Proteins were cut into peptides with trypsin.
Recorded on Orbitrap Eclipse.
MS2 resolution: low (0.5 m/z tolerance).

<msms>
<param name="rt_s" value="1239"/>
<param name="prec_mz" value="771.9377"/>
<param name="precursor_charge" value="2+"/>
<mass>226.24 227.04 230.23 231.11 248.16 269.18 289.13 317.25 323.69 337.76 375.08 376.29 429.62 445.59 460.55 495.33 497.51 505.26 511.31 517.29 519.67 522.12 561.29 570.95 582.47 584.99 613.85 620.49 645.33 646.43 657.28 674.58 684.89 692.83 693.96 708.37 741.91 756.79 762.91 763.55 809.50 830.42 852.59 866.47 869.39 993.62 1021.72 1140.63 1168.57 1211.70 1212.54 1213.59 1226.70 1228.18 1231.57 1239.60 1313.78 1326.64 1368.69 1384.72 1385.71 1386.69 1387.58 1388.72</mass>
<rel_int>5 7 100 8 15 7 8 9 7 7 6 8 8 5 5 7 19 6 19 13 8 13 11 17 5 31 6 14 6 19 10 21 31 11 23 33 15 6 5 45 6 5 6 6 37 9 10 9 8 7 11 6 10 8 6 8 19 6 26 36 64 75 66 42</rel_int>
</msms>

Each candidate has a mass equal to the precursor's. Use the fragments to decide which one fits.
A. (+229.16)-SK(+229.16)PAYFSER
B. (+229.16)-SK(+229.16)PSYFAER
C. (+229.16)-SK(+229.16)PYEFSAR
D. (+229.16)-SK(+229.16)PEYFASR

The peptide is (+229.16)-SK(+229.16)PSYFAER (B). Matched b and y fragment ions: 10 for A, 16 for B, 7 for C and 7 for D.

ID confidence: secure
What each peak is:
m/z 375.08: y3
m/z 522.12: y4
m/z 869.39: y7
m/z 1226.70: y8
m/z 613.85: y8^2+
m/z 317.25: b1
m/z 674.58: b2
m/z 1021.72: b5
m/z 511.31: b5^2+
m/z 1168.57: b6
m/z 584.99: b6^2+
m/z 1239.60: b7
m/z 620.49: b7^2+
m/z 1368.69: b8
m/z 505.26: y4-17
m/z 657.28: b2-17
m/z 289.13: a1
m/z 646.43: a2
m/z 830.42: a4
m/z 993.62: a5
m/z 1140.63: a6
m/z 1211.70: a7
m/z 684.89: b8^2+ or y5
m/z 762.91: precursor-18^2+